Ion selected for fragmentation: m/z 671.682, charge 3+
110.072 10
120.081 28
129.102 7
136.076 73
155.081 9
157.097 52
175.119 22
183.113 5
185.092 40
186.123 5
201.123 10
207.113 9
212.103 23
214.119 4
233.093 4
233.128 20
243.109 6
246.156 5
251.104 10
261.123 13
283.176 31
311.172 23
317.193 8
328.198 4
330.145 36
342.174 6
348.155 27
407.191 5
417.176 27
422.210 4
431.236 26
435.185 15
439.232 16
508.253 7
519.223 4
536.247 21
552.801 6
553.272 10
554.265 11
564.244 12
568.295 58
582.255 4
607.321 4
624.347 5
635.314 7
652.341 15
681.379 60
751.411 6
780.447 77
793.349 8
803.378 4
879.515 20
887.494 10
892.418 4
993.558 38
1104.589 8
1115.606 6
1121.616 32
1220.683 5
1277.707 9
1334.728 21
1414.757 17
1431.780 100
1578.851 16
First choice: SPYSFPGGVQNVVLHNAAR, 99%
Molecular formula: C90H137N27O26; Monoisotopic mass: 2012.0228 Da; Matched intensity: 86%; Residues whose order the peaks leave open: S1-P2
Fragment ions: {"1431.780": "y14", "780.447": "y7", "136.076": "Y immonium", "681.379": "y6", "568.295": "y5", "157.097": "a2", "185.092": "b2", "993.558": "y9", "330.145": "b3-H2O", "1121.616": "y10", "120.081": "F immonium", "417.176": "b4-H2O", "348.155": "b3", "431.236": "y4", "311.172": "PGGV internal", "212.103": "PGG internal", "175.119": "y1", "1334.728": "y13", "879.515": "y8", "233.128": "PY-CO internal", "1414.757": "y14-NH3", "439.232": "PGGVQ internal", "1578.851": "y15", "435.185": "b4", "261.123": "PY internal", "564.244": "b5-H2O", "110.072": "H immonium", "553.272": "PGGVQN internal", "251.104": "YS internal", "1277.707": "y12", "155.081": "PG internal", "317.193": "y3", "1104.589": "y10-NH3", "793.349": "b8", "243.109": "QN internal", "552.801": "y10-NH3++", "342.174": "VQN internal", "186.123": "NV-CO internal", "246.156": "y2", "1220.683": "y11", "407.191": "a4", "892.418": "b9", "582.255": "b5", "233.093": "YS-H2O internal", "214.119": "NV internal"}

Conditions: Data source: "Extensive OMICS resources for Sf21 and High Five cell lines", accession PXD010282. Species in the dataset: Spodoptera frugiperda and Trichoplusia ni. Sample conditions: strain: Sf21; material: cells; extract: tryptic peptides, high pH reversed-phase prefractionated; method: MaxQuant Andromeda peak list, HCD FTMS. Digestion: trypsin. Peaks come from MaxQuant's processed lists, in which most multiply charged fragments are given as 1+.